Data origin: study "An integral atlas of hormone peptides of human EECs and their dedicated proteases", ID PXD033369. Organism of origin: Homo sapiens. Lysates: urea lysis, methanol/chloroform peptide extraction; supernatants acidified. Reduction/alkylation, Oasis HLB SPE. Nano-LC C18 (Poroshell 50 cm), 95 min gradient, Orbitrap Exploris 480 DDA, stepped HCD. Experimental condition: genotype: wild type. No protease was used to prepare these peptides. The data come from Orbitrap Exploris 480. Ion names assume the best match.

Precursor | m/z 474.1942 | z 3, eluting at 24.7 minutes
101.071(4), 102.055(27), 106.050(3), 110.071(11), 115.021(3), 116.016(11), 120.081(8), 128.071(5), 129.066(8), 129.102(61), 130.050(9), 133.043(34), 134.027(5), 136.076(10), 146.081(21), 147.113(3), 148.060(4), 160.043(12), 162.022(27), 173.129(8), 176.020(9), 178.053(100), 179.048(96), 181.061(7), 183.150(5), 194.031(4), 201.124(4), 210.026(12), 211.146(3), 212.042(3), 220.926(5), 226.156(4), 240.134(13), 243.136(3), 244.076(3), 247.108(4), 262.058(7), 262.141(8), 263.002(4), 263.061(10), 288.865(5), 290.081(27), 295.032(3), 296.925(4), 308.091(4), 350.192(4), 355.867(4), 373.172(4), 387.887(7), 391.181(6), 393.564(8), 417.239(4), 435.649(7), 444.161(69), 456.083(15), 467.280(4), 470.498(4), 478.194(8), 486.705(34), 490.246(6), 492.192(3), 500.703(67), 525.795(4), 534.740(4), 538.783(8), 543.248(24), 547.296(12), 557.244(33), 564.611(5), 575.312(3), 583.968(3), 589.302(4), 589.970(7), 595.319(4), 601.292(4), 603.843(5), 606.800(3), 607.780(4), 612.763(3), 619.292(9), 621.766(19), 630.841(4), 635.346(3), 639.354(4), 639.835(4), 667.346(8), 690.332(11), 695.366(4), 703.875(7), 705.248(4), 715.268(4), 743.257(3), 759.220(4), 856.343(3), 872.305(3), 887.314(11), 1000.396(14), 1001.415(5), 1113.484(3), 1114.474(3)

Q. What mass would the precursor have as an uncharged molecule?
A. It is 1419.561 Da, since (m/z − 1.00728) × 3 gives that value.

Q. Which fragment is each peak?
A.
y1 +C[Carbamidomethyl]	179.05
y2 +E	308.09
b5	715.27
b7 +GD	887.31
b7++	444.16
b8 +L	1000.40
b8++	500.70
b9 +L	1113.48
b9++	557.24
b10++ +E	621.77
y2-H2O	290.08
b2-H2O	240.13
b7-NH3++	435.65
b8-NH3++	492.19
b10-H2O++	612.76
imm E	102.06
imm H	110.07
imm C(cam)	133.04

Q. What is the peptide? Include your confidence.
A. KEC[Carbamidomethyl]C[Carbamidomethyl]HGDLLEC[Carbamidomethyl]
Conf.: almost certain, 99%